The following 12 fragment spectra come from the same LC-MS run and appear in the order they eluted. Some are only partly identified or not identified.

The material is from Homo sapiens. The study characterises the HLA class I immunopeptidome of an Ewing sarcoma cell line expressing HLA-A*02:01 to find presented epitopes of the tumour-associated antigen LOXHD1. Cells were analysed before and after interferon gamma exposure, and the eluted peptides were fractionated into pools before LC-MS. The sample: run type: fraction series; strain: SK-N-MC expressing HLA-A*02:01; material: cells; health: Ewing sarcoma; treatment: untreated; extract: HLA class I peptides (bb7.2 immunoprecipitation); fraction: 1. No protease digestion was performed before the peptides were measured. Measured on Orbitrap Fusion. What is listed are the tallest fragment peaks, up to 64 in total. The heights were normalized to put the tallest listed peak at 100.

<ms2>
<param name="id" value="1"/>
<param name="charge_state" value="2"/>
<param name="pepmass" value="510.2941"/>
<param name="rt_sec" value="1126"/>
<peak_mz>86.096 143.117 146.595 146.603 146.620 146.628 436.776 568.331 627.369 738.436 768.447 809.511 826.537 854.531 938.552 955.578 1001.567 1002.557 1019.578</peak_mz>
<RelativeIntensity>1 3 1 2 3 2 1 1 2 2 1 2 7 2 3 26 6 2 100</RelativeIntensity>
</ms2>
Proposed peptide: GLSRGRKVM[Oxidation]
Confidence: 60%
Peak assignments: 627.369: b6, 854.531: b8, 738.436: b7-NH3, 143.117: a2, 826.537: a8, 1019.578: p, 86.096: imm. L/I

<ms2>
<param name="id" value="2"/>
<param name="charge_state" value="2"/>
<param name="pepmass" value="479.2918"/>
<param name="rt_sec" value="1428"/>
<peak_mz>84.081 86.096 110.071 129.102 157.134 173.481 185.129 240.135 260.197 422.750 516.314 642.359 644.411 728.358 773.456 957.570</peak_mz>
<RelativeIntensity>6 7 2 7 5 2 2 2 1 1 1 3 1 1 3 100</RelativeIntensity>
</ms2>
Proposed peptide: ALEKAGQKL
Confidence: 90%
Formula: C42H76N12O13 | Bond coverage: 4 of 8 | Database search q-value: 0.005
Peak assignments: 260.197: y2, 516.314: y5, 644.411: y6, 773.456: y7, 185.129: b2, 157.134: a2, 957.570: p, 84.081: imm. K-NH3, 86.096: imm. L/I

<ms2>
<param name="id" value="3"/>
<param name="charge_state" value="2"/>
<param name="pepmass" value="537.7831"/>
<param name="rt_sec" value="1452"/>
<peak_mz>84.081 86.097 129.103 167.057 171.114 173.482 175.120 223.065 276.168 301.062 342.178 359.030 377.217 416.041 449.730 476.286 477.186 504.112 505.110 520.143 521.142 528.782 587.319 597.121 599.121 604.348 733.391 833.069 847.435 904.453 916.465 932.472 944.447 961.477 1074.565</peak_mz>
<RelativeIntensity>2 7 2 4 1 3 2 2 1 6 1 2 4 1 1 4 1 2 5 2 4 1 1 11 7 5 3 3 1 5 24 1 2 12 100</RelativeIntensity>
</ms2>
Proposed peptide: unassigned

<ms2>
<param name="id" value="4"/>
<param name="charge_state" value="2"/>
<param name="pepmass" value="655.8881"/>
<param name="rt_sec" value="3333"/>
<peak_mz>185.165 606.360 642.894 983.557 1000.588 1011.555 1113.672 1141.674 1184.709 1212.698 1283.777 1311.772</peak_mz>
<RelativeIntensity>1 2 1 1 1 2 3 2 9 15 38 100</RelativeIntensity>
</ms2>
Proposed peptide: none found

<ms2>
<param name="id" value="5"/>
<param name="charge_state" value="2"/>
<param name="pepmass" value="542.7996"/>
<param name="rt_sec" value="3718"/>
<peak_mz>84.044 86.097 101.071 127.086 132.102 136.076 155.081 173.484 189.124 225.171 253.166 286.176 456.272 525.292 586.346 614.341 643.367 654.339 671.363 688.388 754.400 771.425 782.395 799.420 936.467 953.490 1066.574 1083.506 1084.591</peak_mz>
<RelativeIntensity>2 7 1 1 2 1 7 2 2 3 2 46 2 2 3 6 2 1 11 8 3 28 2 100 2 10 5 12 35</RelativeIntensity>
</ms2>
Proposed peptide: unknown

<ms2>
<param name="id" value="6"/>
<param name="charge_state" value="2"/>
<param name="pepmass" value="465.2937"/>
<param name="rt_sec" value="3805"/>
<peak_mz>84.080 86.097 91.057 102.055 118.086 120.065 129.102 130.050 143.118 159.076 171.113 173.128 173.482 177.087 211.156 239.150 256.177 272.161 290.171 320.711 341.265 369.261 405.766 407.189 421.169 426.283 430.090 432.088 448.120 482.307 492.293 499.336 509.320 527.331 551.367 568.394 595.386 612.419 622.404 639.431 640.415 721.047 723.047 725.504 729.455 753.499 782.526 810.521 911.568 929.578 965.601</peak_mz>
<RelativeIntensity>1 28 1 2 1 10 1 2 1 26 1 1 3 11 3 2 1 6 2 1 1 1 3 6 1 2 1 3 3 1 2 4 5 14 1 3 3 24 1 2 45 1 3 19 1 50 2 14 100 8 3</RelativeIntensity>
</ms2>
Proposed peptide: RVIGTLLGT
Confidence: 98%
Formula: C41H76N12O12 | Bond coverage: 7 of 8 | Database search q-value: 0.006
Peak assignments: 120.065: y1, 177.087: y2, 290.171: y3, 256.177: b2, 369.261: b3, 426.283: b4, 527.331: b5, 640.415: b6, 320.711: b6++, 753.499: b7, 810.521: b8, 405.766: b8++, 102.055: y1-H2O, 159.076: y2-H2O, 272.161: y3-H2O, 239.150: b2-NH3, 509.320: b5-H2O, 622.404: b6-H2O, 341.265: a3, 499.336: a5, 612.419: a6, 725.504: a7, 782.526: a8, 929.578: p, 143.118: int IG-CO, 171.113: int IG, 86.097: imm. L/I

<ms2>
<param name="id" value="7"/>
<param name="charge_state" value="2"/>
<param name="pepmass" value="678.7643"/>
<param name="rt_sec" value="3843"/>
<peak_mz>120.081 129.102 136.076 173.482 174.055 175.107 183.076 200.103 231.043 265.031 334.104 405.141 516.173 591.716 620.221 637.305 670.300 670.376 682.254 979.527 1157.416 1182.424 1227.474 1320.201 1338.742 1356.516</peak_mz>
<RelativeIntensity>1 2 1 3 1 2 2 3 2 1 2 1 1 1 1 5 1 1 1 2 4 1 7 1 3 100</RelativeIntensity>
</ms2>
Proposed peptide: unidentified

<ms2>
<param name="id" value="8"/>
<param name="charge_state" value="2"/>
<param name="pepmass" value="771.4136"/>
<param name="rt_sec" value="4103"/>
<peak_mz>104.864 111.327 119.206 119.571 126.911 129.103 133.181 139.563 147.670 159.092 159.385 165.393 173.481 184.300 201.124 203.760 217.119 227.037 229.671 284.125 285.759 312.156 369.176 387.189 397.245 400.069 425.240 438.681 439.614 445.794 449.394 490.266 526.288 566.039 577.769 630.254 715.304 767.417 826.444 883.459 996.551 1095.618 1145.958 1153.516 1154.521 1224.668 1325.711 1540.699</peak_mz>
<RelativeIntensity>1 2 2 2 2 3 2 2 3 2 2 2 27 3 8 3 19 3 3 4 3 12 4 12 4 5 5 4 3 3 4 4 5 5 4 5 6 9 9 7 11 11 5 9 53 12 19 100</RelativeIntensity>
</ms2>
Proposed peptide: ALQERLDGLVETPT
Confidence: 90%
Formula: C66H112N18O24 | Bond coverage: 6 of 13 | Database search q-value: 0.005
Peak assignments: 217.119: y2, 826.444: b7, 883.459: b8, 996.551: b9, 1095.618: b10, 1224.668: b11, 1325.711: b12, 490.266: b9-NH3++

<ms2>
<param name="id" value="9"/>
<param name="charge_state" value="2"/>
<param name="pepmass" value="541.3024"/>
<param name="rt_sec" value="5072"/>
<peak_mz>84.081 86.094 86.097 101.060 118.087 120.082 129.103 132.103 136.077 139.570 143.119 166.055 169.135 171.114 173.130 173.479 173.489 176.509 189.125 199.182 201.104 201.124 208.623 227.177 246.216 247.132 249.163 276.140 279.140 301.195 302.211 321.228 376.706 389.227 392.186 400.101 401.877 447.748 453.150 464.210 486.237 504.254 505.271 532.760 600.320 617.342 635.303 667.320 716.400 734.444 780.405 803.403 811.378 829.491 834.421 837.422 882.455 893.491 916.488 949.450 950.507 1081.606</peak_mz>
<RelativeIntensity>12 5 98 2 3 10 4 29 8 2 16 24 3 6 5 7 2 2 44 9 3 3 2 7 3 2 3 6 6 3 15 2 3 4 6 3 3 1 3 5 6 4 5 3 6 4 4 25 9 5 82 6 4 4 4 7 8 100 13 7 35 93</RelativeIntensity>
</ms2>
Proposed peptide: M[Oxidation]KLDYILGL
Confidence: 98%
Formula: C50H84N10O14S | Bond coverage: 7 of 8 | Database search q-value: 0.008
Peak assignments: 132.103: y1, 189.125: y2, 302.211: y3, 276.140: b2, 389.227: b3, 504.254: b4, 667.320: b5, 780.405: b6, 893.491: b7, 950.507: b8, 171.114: y2-H2O, 486.237: b4-H2O, 829.491: b7-CH4SO, 1081.606: p, 199.182: int IL-CO, 227.177: int IL, 392.186: int LDY, 505.271: int LDYI, 84.081: imm. K-NH3, 86.097: imm. L/I, 136.077: imm. Y

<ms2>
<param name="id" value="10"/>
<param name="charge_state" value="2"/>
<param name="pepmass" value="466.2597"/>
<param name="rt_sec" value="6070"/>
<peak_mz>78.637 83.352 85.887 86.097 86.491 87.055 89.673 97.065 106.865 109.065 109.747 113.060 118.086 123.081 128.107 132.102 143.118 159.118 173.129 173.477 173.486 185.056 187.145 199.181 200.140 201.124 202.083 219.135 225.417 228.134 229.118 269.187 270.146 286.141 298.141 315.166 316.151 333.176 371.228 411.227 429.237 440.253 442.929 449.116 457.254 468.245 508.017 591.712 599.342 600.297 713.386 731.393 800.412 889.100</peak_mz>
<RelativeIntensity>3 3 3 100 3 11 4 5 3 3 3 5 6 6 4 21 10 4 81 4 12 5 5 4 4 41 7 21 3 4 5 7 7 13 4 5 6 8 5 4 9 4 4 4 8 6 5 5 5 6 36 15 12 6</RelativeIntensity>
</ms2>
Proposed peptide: SLLDGLNSL
Confidence: 85%
Formula: C40H70N10O15 | Bond coverage: 5 of 8 | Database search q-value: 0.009
Peak assignments: 132.102: y1, 219.135: y2, 333.176: y3, 731.393: y7, 201.124: b2, 429.237: b4, 599.342: b6, 713.386: b7, 800.412: b8, 315.166: y3-H2O, 316.151: y3-NH3, 600.297: y6-H2O, 411.227: b4-H2O, 468.245: b5-H2O, 173.129: a2, 457.254: p-H2O++, 200.140: int LN-CO, 202.083: int NS, 228.134: int LN, 229.118: int LD, 286.141: int LDG, 86.097: imm. L/I, 87.055: imm. N

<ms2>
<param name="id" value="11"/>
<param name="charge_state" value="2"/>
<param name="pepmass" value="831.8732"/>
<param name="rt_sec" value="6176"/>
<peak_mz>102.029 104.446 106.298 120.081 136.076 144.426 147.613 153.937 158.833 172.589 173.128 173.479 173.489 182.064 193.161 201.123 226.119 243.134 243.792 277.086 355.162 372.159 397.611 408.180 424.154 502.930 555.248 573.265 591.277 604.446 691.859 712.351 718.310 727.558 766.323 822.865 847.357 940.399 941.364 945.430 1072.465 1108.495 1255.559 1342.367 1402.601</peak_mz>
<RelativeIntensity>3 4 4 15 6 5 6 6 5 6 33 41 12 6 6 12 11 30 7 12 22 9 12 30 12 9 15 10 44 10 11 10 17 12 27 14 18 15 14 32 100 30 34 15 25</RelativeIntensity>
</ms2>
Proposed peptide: TVFDQPQEYFM[Oxidation]EL
Confidence: 99%
Formula: C76H107N15O25S | Bond coverage: 7 of 12 | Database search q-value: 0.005
Peak assignments: 408.180: y3, 555.248: y4, 718.310: y5, 847.357: y6, 1072.465: y8, 201.123: b2, 591.277: b5, 945.430: b8, 1108.495: b9, 1255.559: b10, 1402.601: b11, 243.134: y2-H2O, 573.265: b5-H2O, 173.128: a2, 822.865: p-H2O++, 226.119: int QP, 277.086: int M[Oxidation]E, 355.162: int PQE, 424.154: int FM[Oxidation]E, 120.081: imm. F, 136.076: imm. Y

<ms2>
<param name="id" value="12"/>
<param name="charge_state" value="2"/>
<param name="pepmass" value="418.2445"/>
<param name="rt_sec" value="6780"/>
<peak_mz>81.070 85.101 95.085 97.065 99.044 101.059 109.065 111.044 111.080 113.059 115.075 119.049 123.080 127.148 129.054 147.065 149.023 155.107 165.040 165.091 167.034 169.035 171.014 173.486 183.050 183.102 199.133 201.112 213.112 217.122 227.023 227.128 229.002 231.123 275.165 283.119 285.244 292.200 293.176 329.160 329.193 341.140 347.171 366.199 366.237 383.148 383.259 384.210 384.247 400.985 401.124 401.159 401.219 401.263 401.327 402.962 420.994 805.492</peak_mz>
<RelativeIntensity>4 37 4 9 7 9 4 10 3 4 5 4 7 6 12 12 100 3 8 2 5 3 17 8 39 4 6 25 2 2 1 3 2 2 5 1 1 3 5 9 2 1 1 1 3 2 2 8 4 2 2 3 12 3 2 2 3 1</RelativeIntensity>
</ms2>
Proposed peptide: no confident match